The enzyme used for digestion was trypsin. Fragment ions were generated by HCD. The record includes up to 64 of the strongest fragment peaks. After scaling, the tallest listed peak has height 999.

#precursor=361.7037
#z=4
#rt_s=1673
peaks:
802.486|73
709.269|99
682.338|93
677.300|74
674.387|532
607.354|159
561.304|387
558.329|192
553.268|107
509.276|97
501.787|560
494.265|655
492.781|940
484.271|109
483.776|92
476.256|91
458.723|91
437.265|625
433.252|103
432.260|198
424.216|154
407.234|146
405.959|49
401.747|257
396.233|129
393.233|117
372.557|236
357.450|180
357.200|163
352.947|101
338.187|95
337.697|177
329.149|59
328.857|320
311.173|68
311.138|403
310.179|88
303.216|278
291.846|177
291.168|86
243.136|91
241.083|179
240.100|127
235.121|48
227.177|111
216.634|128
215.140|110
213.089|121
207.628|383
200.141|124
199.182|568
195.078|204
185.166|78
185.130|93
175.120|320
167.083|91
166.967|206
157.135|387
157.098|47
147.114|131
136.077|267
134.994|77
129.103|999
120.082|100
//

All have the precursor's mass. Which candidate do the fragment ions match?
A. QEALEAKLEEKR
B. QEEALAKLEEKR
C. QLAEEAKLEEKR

Answer: A

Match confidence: 0.99
Fragment ions: 157.135 int. AL-CO; 175.120 y1; 185.130 int. AL; 200.141 int. AK; 207.628 y3-H2O++; 215.140 int. LE-CO; 216.634 y3++; 240.100 b2-H2O; 241.083 b2-NH3; 243.136 int. LE; 291.846 y7+++; 303.216 y2; 311.138 b3-H2O; 329.149 b3; 337.697 y5++; 357.200 p-H2O++++; 357.450 p-NH3++++; 372.557 y9+++; 393.233 y6-NH3++; 396.233 y10+++; 401.747 y6++; 432.260 y3; 437.265 y7++; 492.781 y8-H2O++; 501.787 y8++; 553.268 b5-H2O; 558.329 y9++; 561.304 y4; 674.387 y5; 802.486 y6